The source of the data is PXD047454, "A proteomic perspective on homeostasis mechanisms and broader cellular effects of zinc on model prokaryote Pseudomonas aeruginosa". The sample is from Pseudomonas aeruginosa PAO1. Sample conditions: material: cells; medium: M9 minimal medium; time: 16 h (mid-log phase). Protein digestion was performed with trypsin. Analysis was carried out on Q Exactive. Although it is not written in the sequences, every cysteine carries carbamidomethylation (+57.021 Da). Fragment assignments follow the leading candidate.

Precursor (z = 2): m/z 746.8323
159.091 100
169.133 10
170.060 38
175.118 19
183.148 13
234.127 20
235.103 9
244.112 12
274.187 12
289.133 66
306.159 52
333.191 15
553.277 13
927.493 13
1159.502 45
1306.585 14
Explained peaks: 333.191 (y2) | 553.277 (y4) | 1159.502 (y9) | 1306.585 (y10) | 306.159 (a2) | 159.091 (Imm-W)
Leading candidate: WFDTQDFGYWK, 0.90
Mods: none
Molecular formula: C74H89N15O19
Precursor error: +2.8 ppm
Cleavages seen: 4 of 10
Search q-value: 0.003
From protein: site-specific DNA-methyltransferase (adenine-specific) (PA2735, Q9I0A7)
Protein positions: 500-510
Protein's organism: Pseudomonas aeruginosa
Precursor neutral mass: 1491.650 Da
Order not fixed by the main ion series: D3-F7, G8-Y9, W10-K11